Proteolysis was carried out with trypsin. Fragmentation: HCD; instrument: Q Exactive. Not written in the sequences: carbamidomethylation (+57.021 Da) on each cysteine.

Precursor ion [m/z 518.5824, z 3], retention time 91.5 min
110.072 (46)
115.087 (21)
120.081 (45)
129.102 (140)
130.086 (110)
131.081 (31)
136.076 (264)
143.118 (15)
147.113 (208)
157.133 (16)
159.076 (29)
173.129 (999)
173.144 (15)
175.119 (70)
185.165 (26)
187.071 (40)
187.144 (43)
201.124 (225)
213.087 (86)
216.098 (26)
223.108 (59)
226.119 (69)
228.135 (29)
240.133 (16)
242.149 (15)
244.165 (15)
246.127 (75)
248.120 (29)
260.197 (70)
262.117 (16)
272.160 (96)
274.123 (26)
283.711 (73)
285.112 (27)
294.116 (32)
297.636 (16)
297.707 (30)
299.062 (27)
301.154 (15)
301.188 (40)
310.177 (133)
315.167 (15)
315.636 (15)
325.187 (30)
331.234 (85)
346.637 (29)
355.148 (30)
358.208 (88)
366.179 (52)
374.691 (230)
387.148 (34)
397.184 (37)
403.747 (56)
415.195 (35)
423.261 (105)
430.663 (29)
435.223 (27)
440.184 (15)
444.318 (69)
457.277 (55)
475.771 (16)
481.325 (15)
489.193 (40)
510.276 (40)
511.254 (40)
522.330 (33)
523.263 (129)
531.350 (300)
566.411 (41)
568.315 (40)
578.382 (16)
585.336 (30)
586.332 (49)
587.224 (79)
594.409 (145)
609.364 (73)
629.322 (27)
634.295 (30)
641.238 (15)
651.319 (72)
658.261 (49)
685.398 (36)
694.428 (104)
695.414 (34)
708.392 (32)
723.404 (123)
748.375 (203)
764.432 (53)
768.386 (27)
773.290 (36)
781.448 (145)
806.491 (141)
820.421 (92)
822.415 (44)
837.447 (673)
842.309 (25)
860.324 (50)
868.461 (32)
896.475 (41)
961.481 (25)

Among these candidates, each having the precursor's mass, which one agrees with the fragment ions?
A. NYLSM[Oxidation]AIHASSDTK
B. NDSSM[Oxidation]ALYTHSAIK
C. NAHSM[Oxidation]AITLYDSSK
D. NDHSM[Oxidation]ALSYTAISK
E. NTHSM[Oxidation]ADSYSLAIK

E (NTHSM[Oxidation]ADSYSLAIK).

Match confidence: 0.99
Labelled peaks:
531.350,y5
136.076,imm(Y)
147.113,y1
781.448,y7
129.102,y1-18
130.086,y1-17
272.160,SLA internal
331.234,y3
587.224,b5
260.197,y2
444.318,y4
860.324,b8
658.261,b6
110.072,imm(H)
896.475,y8
773.290,b7
387.148,b7^2+
294.116,b5^2+
430.663,b8^2+
285.112,b5-18^2+
435.223,YSLA internal
216.098,b2
842.309,b8-18
641.238,b6-17
440.184,b4
Apparently also in the isolation window: EKPQVGEVVQVGPGK, charge 3, m/z 517.62; its peaks: y3 301.188, y4 358.208, y5 457.277, y6 585.336, b7 768.386